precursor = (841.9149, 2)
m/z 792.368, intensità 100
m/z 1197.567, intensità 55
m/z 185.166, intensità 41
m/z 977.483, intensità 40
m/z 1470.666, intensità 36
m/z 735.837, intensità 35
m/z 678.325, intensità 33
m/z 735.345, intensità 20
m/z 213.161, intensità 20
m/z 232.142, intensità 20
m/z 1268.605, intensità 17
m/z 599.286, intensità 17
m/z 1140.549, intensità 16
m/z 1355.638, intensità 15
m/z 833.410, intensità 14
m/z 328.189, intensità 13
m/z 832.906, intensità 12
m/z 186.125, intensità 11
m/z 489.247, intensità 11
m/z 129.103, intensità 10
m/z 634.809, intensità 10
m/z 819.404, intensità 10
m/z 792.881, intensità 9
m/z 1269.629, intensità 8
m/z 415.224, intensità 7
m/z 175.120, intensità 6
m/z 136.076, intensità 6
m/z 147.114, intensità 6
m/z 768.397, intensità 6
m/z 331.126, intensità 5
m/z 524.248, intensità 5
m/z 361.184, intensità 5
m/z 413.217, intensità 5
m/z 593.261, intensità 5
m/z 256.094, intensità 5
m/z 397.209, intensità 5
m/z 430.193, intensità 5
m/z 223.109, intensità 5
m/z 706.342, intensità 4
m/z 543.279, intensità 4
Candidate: VIDSAGYK[Carbamidomethyl]GPNYEGR [medium, 75%]
Peaks accounted for: 136.076 = imm(Y) | 175.120 = y1+ | 185.166 = a2+ | 213.161 = b2+ | 232.142 = y2+ | 328.189 = b3+ | 331.126 = int(DSAG) | 361.184 = y3+ | 397.209 = b4-H2O+ | 415.224 = b4+ | 489.247 = y8++ | 524.248 = y4+ | 543.279 = b6+ | 599.286 = y10++ | 634.809 = y11++ | 678.325 = y12++ | 706.342 = b7+ | 735.345 = y6+ | 735.837 = y13++ | 792.368 = y7+ | 832.906 = prec-H2O++ | 833.410 = prec-H2O++ isotope | 977.483 = y8+ | 1140.549 = y9+ | 1197.567 = y10+ | 1268.605 = y11+ | 1355.638 = y12+ | 1470.666 = y13+

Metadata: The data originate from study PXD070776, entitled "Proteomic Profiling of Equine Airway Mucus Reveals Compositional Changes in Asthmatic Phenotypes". Taxonomy: Equus caballus. The study asks how the protein composition of airway mucus changes in equine asthma. Mucus was isolated from bronchoalveolar lavage fluid of healthy horses and of horses with mild to moderate or severe asthma, mostly in technical triplicate, and quantified by label-free proteomics. The sample: material: airway mucus from bronchoalveolar lavage fluid; extract: Alcian Blue precipitated mucus pellet, FASP tryptic digest. Protease for the digest: trypsin. Fragmentation by HCD; spectra measured on Q Exactive HF.